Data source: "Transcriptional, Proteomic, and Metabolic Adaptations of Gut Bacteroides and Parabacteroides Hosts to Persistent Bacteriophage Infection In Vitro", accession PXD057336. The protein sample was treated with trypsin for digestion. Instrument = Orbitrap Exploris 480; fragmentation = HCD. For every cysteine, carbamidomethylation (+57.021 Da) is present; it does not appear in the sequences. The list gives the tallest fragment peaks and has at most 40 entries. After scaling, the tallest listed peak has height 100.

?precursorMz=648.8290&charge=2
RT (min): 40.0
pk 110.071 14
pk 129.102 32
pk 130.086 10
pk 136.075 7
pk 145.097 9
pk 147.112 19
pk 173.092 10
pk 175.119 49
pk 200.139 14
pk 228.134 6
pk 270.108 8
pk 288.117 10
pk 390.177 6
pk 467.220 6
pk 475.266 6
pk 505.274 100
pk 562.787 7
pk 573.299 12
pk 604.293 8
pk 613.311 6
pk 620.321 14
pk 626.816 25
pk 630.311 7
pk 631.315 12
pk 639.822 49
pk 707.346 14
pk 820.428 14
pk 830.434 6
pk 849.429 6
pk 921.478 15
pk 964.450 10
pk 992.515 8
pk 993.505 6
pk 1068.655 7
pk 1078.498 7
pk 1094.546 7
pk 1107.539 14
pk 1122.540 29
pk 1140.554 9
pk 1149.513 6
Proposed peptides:
  ATDATLTRYER, probability 0.99
Formula: C54H89N17O20; Precursor mass error: -2.7 ppm; Bond coverage: 6 of 10; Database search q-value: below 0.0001; Precursor neutral mass: 1295.643 Da; Order not fixed by the main ion series: A4-R8
Assignments:
ion	m/z
y1	175.12
y3	467.22
y8++	505.27
y9++	562.79
y10++	613.31
b2	173.09
b3	288.12
b8	830.43
b9	993.51
b10	1122.54
y5-NH3	707.35
y6-NH3	820.43
y7-NH3	921.48
y8-NH3	992.52
y9-NH3	1107.54
b3-H2O	270.11
a2	145.10
a10	1094.55
prec-H2O++	639.82
Imm-Y	136.08